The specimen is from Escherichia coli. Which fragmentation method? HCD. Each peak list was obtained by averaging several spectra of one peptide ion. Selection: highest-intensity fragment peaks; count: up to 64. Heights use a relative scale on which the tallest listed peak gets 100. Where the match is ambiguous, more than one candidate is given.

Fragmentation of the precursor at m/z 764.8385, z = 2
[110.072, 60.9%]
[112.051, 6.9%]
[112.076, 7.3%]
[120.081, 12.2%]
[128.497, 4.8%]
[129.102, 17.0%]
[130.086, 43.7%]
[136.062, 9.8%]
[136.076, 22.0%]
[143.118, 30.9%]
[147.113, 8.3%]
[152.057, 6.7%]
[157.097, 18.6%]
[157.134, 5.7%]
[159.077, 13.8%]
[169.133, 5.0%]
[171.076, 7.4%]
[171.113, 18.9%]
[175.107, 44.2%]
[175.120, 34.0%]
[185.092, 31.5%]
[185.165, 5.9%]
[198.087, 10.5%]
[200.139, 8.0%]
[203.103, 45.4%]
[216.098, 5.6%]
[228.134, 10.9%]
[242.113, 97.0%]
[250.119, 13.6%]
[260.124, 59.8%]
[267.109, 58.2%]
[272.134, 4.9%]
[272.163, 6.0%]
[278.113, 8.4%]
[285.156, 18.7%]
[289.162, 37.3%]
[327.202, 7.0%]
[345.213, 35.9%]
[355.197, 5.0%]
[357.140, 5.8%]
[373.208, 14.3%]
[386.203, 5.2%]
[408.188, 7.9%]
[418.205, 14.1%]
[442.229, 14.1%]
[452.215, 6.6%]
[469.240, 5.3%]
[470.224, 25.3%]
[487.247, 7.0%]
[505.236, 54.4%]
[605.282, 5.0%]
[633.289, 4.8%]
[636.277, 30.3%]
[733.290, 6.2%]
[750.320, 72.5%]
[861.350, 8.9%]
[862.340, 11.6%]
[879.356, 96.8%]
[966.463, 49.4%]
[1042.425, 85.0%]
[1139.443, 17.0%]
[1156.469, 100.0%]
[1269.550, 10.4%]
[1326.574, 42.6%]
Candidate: TTGLNYENMSENR, 0.99
Monoisotopic mass: 1527.6624 Da | Bonds covered: 11 of 12 | From protein: Pyrroloquinoline quinone transporter (pqqU, P76115) | Taxon: Escherichia coli | Order not shown by the fragments: none
Ion assignments:
1156.469: y9
242.113: b3-H2O
879.356: y7
1042.425: y8
750.320: y6
260.124: b3
505.236: y4
203.103: b2
175.107: a2
1326.574: y11
289.162: y2
345.213: a4
175.120: y1
185.092: b2-H2O
143.118: int GL-CO
636.277: y5
470.224: b5-NH3
136.076: immonium Y
171.113: int GL
285.156: int GLN
1139.443: y9-NH3
373.208: b4
418.205: y3
159.077: int TG
250.119: int NY-CO
862.340: y7-NH3
228.134: int LN
1269.550: y10
861.350: y7-H2O
278.113: int NY
200.139: int LN-CO
487.247: b5
733.290: y6-NH3
272.163: int TGL
469.240: b5-H2O
386.203: int TGLN
355.197: b4-H2O
272.134: y2-NH3
633.289: b6-NH3